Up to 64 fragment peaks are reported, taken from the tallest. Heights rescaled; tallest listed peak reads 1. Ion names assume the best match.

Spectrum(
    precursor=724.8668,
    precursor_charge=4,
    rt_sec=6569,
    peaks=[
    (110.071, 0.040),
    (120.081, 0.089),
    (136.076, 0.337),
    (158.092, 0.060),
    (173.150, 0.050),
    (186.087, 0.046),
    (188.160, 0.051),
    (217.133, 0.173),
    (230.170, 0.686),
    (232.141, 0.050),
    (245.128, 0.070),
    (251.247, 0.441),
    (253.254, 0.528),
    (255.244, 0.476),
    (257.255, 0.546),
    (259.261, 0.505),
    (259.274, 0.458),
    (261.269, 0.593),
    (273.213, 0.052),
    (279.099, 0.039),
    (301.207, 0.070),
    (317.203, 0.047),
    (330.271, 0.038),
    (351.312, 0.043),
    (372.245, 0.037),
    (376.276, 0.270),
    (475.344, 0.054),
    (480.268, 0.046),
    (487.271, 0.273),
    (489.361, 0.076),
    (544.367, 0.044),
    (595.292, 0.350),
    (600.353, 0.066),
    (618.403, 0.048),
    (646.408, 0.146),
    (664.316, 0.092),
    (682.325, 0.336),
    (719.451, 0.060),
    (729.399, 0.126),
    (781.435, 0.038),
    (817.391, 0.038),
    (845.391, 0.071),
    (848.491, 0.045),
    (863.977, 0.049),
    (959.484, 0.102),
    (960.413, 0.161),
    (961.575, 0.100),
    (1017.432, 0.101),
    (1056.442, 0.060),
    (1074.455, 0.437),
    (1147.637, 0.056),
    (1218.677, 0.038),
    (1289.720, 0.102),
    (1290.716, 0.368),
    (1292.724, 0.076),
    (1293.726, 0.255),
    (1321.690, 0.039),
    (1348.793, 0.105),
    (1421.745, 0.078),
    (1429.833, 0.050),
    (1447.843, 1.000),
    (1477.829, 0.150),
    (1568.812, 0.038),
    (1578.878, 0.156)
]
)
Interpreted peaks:
  376.276 y1 +K(tmt)
  475.344 y2 +V
  646.408 y4 +GN
  1348.793 y8
  1477.829 y9 +E
  1578.878 y10 +T
  317.203 b1 +(tmt)-S
  480.268 b2 +Y
  595.292 b3 +D
  682.325 b4 +S
  845.391 b5 +Y
  960.413 b6 +D
  1017.432 b7 +G
  1074.455 b8 +G
  781.435 y10-NH3(2+)
  664.316 b4-H2O
  1056.442 b8-H2O
  817.391 a5
  120.081 F immonium
  136.076 Y immonium
  230.170 cleaved tag
Ranked matches:
1) (tmt)-SYDSYDGGPFTEEESK(tmt)GNVK(tmt) (confident)
Calculated monoisotopic mass: 2895.4383 Da
Share of listed intensity explained: 34%
Bond coverage: 14 of 19
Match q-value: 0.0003
Neutral mass: 2895.438 Da
Order not shown by the fragments: P9-F10, E13-K16, G17-N18

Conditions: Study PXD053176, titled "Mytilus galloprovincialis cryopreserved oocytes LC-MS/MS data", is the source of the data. Sample: Mytilus galloprovincialis. The sample: material: oocytes; multiplexed conditions: seawater control, DMSO 1.5 M, ethylene glycol 1.5 M, each cryoprotectant with flash freezing or monitored slow freezing; fraction: 3. Enzyme: trypsin. Instrument for these spectra: LTQ Orbitrap Elite.